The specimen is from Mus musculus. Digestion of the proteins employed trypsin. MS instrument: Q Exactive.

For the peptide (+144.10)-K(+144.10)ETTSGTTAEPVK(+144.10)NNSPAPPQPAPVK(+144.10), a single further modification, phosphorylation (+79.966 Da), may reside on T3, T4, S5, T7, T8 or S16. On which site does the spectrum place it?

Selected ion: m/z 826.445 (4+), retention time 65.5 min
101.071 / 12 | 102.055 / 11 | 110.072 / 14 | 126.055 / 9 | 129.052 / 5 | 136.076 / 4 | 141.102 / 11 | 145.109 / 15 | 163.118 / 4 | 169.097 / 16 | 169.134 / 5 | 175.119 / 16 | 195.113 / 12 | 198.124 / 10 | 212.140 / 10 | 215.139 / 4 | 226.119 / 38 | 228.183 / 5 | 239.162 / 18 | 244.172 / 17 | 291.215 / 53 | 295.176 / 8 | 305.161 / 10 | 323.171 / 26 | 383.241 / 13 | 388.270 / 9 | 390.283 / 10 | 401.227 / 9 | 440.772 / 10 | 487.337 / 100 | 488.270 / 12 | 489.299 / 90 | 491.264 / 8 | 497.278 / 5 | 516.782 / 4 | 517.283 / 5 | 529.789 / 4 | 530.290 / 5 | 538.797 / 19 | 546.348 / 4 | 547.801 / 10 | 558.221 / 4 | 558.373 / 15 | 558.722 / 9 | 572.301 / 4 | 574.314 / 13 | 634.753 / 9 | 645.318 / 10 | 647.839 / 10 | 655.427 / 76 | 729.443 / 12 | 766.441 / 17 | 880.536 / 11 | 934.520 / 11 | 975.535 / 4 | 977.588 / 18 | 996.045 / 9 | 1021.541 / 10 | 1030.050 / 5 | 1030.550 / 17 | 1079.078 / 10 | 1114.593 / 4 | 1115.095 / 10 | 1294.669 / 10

S16 carries the modification: (+144.10)-K(+144.10)ETTSGTTAEPVK(+144.10)NNS(+79.97)PAPPQPAPVK(+144.10). Supporting ion data: b8^2 at 547.801, b10^2 at 647.839 and b10 at 1294.669. Fit: S16, not T8. S16, not T7, is consistent with b8^2 at 547.801, b10^2 at 647.839 and b10 at 1294.669. Take b8^2 at 547.801, b10^2 at 647.839 and b10 at 1294.669: this evidence fits S16 and not S5.

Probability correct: 0.95
Fragment matches: imm. Q at 101.07; imm. E at 102.06; internal-PA-CO at 141.10; whole tag at 145.11; internal-PA at 169.10; internal-PP at 195.11; internal-PQ-CO at 198.12; internal-PQ at 226.12; y3^2 at 244.17; y1 at 291.22; internal-PPQ at 323.17; y2 at 390.28; y7^2 at 440.77; y3 at 487.34; b7-H2O^2 at 488.27; y8^2 at 489.30; internal-PAPPQ at 491.26; b7^2 at 497.28; b8-H2O^2 at 538.80; b2 at 546.35; b8^2 at 547.80; y4 at 558.37; b9-H2O^2 at 574.31; b10^2 at 647.84; y5 at 655.43; y7 at 880.54; b7-H2O at 975.54; y8 at 977.59; b15^2 at 996.05; b16-H3PO4^2 at 1030.55; b17-H3PO4^2 at 1079.08; b18-H3PO4^2 at 1114.59; b18-H3PO4^2 M+1 at 1115.10; b10 at 1294.67